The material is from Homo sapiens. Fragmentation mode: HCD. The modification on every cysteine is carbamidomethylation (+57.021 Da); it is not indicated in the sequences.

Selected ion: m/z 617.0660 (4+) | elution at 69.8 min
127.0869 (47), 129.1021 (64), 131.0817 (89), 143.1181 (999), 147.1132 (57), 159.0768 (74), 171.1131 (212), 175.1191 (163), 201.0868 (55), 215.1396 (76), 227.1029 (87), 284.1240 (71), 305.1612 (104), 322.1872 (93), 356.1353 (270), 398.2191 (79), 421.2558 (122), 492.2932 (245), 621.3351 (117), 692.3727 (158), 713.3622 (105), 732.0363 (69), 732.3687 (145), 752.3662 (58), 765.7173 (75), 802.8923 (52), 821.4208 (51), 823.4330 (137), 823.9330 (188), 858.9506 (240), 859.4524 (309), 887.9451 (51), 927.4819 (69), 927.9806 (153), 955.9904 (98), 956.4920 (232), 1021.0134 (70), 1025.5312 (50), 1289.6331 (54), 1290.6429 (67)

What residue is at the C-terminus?
Arginine [R].

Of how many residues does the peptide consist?
Its length is 23 residues.

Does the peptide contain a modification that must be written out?
The answer is no.

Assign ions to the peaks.
175.1191 y1
322.1872 y2
421.2558 y3
492.2932 y4
621.3351 y5
692.3727 y6
821.4208 y7
1289.6331 y11
823.4330 y14²⁺
858.9506 y15²⁺
927.4819 y16²⁺
955.9904 y17²⁺
732.0363 y20³⁺
765.7173 y21³⁺
171.1131 b2
305.1612 y2-NH3
143.1181 a2
131.0817 int(TG-CO)
159.0768 int(TG)
201.0868 int(EA)
215.1396 int(IT)
227.1029 int(PE)
284.1240 int(GPE)
732.3687 y20³⁺ 13C
823.9330 y14²⁺ 13C
859.4524 y15²⁺ 13C
1290.6429 y11 13C

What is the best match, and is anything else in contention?
GITGPEGHALSRPEELEAEAVFR
Est. probability: 99%
Alternatives: none close

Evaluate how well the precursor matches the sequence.
By calculation the m/z is 617.0659, which means an error of +0.1 ppm.

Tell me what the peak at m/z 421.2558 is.
The annotation at m/z 421.2558 is y3, which stands for the last 3 residues (VFR), charge 1+.

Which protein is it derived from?
Dihydropyrimidinase-related protein 1 (CRMP1, Q14194), residues 216 to 238.

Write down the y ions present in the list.
y1, y2, y3, y4, y5, y6, y7, y11, y14, y15, y16, y17, y20 and y21.